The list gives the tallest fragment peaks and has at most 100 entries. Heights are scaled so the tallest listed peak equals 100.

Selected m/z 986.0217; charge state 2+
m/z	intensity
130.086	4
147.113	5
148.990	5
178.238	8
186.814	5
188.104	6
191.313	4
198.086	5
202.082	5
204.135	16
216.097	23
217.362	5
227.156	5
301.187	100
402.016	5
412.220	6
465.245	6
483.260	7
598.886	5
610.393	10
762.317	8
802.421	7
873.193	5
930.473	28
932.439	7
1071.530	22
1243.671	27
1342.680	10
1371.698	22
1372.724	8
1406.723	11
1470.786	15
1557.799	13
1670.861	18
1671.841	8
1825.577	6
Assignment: NTLTAVGGDFHFTPVIPGK
Conf.: 90%
Formula: C91H139N23O26
Theoretical neutral mass: 1970.0262 Da
Mass error: +1.4 ppm
Bonds covered: 7 of 18
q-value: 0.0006
Order not shown by the fragments: N1-T2, L3-A5, G7-T13, P14-I16
Peak identities: {"130.09": "y1-17", "147.11": "y1", "188.10": "a2", "198.09": "b2-18", "204.14": "y2", "216.10": "b2", "301.19": "y3", "412.22": "b4-18", "483.26": "b5-18", "610.39": "y6", "1371.70": "y13", "1470.79": "y14", "1670.86": "b16"}

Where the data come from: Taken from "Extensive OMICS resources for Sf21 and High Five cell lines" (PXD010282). The study covers Spodoptera frugiperda and Trichoplusia ni. Recorded for this sample: strain: High Five; material: cells; extract: tryptic peptides, high pH reversed-phase prefractionated; method: MaxQuant Andromeda peak list, HCD FTMS. Protein cleavage by trypsin. Fragment m/z values are singly charged equivalents where a charge could be assigned, and as recorded otherwise.